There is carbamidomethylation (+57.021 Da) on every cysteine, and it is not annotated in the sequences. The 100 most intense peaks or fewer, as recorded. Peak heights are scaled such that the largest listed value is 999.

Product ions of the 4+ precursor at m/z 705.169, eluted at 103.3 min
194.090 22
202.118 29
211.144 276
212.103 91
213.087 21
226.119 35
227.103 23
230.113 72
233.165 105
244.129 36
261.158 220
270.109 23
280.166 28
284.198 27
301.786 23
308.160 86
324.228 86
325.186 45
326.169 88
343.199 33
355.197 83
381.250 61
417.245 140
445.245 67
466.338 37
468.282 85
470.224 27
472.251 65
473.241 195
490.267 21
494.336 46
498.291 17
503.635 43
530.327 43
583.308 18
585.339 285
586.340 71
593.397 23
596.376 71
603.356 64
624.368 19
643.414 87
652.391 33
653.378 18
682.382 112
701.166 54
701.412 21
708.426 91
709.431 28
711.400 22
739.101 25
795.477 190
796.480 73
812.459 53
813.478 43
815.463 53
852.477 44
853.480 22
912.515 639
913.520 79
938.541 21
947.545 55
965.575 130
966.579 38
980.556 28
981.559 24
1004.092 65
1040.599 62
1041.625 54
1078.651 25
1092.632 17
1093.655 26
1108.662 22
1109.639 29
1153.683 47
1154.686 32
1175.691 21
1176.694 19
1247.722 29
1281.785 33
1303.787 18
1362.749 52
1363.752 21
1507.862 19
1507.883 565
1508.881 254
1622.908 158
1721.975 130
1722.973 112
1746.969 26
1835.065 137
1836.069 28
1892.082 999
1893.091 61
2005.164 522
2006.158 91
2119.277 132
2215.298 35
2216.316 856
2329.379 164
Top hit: QTIFLPLIGLVDPEKLKPGDLIGVNK
Chance of being right: 99%
Modified residues: none; Chemical formula: C132H221N31O36; Bond coverage: 19 of 25; Protein match: 26S proteasome regulatory subunit 6A (SMACR_07333, A0A8S8ZH55); Position in protein: 151-176; Taxon: Sordaria macrospora; Observed mass: 2816.647 Da; Order taken from the database: Q1-T2, P6-L7, P13-E14, G19-D20, G23-V24, N25-K26
Annotated peaks:
202.118 → a2
211.144 → LP internal
212.103 → b2-H2O
213.087 → b2-NH3
227.103 → PE internal
230.113 → b2
244.129 → y2-NH3
261.158 → y2
270.109 → PGD internal
284.198 → LIG internal
324.228 → LPL internal
325.186 → b3-H2O
326.169 → b3-NH3
343.199 → b3
355.197 → PEK internal
381.250 → PLIG internal
417.245 → y4
468.282 → PEKL internal
470.224 → DPEK internal
472.251 → b4-H2O
473.241 → b4-NH3
490.267 → b4
494.336 → PLIGL internal
530.327 → y5
585.339 → b5-H2O
586.340 → b5-H2O iso1
593.397 → PLIGLV internal
596.376 → PEKLK internal
603.356 → b5
643.414 → y6
682.382 → b6-H2O
739.101 → y21 3+
795.477 → b7-H2O
796.480 → b7-H2O iso1
813.478 → b7
815.463 → y8
852.477 → y16-H2O 2+
912.515 → y9
913.520 → y9 iso1
965.575 → b9-H2O
966.579 → b9-H2O iso1
1040.599 → y10
1078.651 → b10-H2O
1153.683 → y11
1154.686 → y11 iso1
1281.785 → y12
1507.883 → y14
1508.881 → y14 iso1
1622.908 → y15
1721.975 → y16
1722.973 → y16 iso1
1835.065 → y17
1836.069 → y17 iso1
1892.082 → y18
1893.091 → y18 iso1
2005.164 → y19
2006.158 → y19 iso1
2215.298 → y21

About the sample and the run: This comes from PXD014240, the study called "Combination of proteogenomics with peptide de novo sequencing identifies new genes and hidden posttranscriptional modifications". Sample species: Sordaria macrospora. Conditions of this sample: strain: R19027 (wild type); genotype: wild type; genome: PRJNA391581; material: mycelium; time: 7 days; medium: BMM liquid medium; method: trypsin digestion, pH 8. Peptides were generated by digestion with trypsin.